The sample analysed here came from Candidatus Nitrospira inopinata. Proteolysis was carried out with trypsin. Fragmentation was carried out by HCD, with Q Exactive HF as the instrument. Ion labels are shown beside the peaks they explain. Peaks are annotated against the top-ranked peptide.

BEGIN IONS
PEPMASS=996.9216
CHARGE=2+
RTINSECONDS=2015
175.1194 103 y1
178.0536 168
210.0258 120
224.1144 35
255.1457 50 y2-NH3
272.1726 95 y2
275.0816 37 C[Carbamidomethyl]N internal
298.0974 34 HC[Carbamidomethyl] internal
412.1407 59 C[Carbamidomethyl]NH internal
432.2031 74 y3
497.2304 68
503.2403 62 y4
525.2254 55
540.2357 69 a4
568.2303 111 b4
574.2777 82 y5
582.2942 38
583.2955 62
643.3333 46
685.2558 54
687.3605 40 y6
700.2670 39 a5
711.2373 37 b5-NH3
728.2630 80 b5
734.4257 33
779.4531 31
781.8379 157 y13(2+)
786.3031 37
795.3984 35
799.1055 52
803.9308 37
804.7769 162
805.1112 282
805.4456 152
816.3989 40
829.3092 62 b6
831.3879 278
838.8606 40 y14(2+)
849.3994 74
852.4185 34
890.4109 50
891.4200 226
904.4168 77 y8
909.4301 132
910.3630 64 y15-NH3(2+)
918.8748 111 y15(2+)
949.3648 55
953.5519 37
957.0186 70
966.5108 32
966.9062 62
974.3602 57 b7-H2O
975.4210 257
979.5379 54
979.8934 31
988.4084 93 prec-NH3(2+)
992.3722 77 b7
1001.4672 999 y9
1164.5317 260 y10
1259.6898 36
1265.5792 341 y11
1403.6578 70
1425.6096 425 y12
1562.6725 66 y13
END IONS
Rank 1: [Carbamyl]-IC[Carbamidomethyl]NHC[Carbamidomethyl]TYPGC[Carbamidomethyl]LAAC[Carbamidomethyl]PR (good)
Molecular formula: C80H125N27O25S4
Cleavages seen: 14 of 15
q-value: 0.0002
Protein: Nitrate oxidoreductase, beta subunit (nxrB, A0A0S4KR75)
Protein positions: 185-200
Protein's organism: Candidatus Nitrospira